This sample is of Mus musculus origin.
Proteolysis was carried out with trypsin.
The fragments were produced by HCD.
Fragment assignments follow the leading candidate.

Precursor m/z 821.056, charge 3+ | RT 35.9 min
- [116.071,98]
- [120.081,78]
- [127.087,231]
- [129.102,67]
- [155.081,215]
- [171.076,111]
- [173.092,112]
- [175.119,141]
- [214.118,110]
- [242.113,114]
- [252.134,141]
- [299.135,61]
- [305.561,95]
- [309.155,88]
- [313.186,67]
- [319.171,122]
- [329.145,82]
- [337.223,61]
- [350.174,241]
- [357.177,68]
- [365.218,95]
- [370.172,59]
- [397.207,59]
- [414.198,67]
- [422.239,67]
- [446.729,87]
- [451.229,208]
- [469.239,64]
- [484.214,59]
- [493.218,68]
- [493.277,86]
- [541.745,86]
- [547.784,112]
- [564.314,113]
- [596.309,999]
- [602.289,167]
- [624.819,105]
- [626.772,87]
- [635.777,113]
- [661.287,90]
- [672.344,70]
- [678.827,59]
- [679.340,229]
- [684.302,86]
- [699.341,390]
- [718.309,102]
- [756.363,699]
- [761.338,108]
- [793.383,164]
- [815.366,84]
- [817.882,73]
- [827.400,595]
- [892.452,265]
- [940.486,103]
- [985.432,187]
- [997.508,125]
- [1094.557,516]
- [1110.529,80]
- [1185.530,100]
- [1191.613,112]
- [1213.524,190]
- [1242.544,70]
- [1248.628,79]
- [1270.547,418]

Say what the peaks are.
127.087 is internal-GP-CO | 155.081 is internal-GP | 171.076 is internal-P[Oxidation]G | 175.119 is y1+ | 252.134 is internal-GPP | 309.155 is internal-GPPG | 319.171 is y3+ | 350.174 is y7++ | 365.218 is internal-PPGL | 370.172 is y8-NH3++ | 484.214 is b11-H2O++ | 493.218 is b11++ | 493.277 is internal-PPGLAG | 541.745 is b12++ | 547.784 is y12++ | 596.309 is y13++ | 602.289 is y6+ | 624.819 is y14++ | 626.772 is b14-H2O++ | 635.777 is b14++ | 661.287 is b7+ | 684.302 is b15++ | 699.341 is y7+ | 718.309 is b8+ | 756.363 is y8+ | 761.338 is b17++ | 815.366 is b9+ | 817.882 is b18++ | 827.400 is y9+ | 940.486 is y10+ | 985.432 is b11+ | 997.508 is y11+ | 1094.557 is y12+ | 1185.530 is a13+ | 1191.613 is y13+ | 1213.524 is b13+ | 1242.544 is a14+ | 1248.628 is y14+ | 1270.547 is b14+

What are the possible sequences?
SGSSGERGPP[Oxidation]GPMGPPGLAGPPGESGR
Estimated probability: 0.98

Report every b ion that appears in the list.
b7, b8, b9, b11, b12, b13, b14, b15, b17 and b18.

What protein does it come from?
Collagen alpha-1(I) chain (Col1a1, P11087), residues 977 to 1003.